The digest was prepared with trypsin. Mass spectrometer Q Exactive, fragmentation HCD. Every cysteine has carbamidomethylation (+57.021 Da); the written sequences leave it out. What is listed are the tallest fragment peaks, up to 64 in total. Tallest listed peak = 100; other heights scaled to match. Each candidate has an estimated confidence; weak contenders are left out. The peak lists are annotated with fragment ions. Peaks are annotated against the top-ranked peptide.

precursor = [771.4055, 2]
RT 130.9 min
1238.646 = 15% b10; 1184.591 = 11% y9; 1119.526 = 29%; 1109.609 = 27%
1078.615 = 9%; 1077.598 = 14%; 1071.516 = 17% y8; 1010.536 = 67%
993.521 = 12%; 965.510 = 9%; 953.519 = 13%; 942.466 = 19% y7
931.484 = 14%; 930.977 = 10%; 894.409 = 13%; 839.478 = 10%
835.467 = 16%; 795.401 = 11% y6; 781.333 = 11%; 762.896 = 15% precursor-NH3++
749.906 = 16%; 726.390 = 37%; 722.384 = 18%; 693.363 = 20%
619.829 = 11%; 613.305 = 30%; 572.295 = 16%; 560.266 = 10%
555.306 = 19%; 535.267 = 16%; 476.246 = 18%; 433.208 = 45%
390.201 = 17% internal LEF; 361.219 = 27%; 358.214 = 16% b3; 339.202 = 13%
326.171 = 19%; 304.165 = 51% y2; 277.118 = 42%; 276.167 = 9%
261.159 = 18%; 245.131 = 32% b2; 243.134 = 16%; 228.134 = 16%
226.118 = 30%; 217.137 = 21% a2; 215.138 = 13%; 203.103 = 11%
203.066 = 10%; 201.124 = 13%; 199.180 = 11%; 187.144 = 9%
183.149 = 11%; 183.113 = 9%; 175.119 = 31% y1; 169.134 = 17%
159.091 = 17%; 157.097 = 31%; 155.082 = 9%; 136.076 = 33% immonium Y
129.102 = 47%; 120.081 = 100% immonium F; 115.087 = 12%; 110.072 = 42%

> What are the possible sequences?
* LMLLEFSQYLER, 99%

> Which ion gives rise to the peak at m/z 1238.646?
The ion b10 gives the peak at m/z 1238.646; it corresponds to the first 10 residues (LMLLEFSQYL), charge 1+.

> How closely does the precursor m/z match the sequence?
Theoretical m/z 771.4053; mass error +0.3 ppm.

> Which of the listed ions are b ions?
b2, b3 and b10.

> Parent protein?
RNA helicase aquarius (NEMVEDRAFT_v1g172247, A7SMW5), residues 64 to 75.